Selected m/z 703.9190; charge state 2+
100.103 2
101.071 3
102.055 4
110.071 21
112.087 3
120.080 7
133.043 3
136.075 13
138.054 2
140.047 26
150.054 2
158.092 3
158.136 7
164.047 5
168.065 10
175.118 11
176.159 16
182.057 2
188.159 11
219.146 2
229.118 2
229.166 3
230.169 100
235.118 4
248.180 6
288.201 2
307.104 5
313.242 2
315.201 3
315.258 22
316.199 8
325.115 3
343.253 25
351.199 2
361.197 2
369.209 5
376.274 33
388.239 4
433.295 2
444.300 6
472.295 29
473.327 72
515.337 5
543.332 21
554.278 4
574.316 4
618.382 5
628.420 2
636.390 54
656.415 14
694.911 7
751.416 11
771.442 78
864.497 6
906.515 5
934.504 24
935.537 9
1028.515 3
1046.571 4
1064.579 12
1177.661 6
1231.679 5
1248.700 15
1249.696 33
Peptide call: [TMT6plex]-IEALDYPK[TMT6plex] [secure]
Monoisotopic mass: 1405.8223 Da; Mass error: +0.8 ppm; Share of listed intensity explained: 69%; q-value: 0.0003; From protein: Fe2OG dioxygenase domain-containing protein (NEMVEDRAFT_v1g234891, A7S477); Precursor neutral mass: 1405.823 Da
Peak labels: 102.055 -> imm(E), 136.075 -> imm(Y), 229.118 -> internal LD, 230.169 -> cleaved tag, 315.258 -> a1, 343.253 -> b1, 376.274 -> y1, 444.300 -> a2, 472.295 -> b2, 473.327 -> y2, 515.337 -> a3, 543.332 -> b3, 618.382 -> y3-H2O, 628.420 -> a4, 636.390 -> y3, 656.415 -> b4, 694.911 -> p-H2O²⁺, 751.416 -> y4, 771.442 -> b5, 864.497 -> y5, 906.515 -> a6, 934.504 -> b6, 935.537 -> y6, 1046.571 -> y7-H2O, 1064.579 -> y7

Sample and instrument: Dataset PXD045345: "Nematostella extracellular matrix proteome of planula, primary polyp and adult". Organism of origin: Nematostella vectensis. Sample conditions: material: decellularized mesoglea (extracellular matrix). Proteolysis was carried out with trypsin. Spectra from Q Exactive.